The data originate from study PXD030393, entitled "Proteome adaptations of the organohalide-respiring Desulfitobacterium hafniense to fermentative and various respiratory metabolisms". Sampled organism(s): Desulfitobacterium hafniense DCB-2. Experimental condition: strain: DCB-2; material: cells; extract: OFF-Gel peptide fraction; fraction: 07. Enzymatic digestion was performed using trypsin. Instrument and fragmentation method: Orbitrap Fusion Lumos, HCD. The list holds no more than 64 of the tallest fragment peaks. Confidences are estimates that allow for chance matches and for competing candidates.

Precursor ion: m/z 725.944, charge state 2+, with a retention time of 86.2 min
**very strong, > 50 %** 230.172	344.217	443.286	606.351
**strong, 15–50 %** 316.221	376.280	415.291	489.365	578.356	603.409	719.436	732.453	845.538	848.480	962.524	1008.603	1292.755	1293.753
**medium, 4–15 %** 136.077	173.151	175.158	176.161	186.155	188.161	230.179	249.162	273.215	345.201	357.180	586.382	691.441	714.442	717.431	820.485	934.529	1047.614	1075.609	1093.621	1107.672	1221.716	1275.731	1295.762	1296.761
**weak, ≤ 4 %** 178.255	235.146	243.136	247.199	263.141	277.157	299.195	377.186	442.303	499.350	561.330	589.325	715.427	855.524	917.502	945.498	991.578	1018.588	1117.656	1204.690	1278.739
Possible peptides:
1. (tmt)-NVYLENLK(tmt) 99%
Mods: a TMT 6/10/11-plex tag on the N-terminus and a TMT 6/10/11-plex tag on K8; Formula: C61[13C]8H113N13[15N]2O18; Explained intensity: 82%; Bonds covered: 7 of 7; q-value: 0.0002; Source protein: D-lactate dehydrogenase (cytochrome) (Dhaf_3228, B8G1J4)
Peak labels: 376.280: y1, 489.365: y2, 603.409: y3, 732.453: y4, 845.538: y5, 1008.603: y6, 1107.672: y7, 344.217: b1, 443.286: b2, 606.351: b3, 719.436: b4, 848.480: b5, 962.524: b6, 1075.609: b7, 586.382: y3-NH3, 714.442: y4-H2O, 715.427: y4-NH3, 991.578: y6-NH3, 589.325: b3-NH3, 945.498: b6-NH3, 316.221: a1, 415.291: a2, 578.356: a3, 691.441: a4, 820.485: a5, 934.529: a6, 1047.614: a7, 717.431: p-NH3 2+, 235.146: VY-CO internal, 243.136: LE internal, 249.162: YL-CO internal, 263.141: VY internal, 277.157: YL internal, 357.180: LEN internal, 136.077: immonium Y, 230.172: tag ion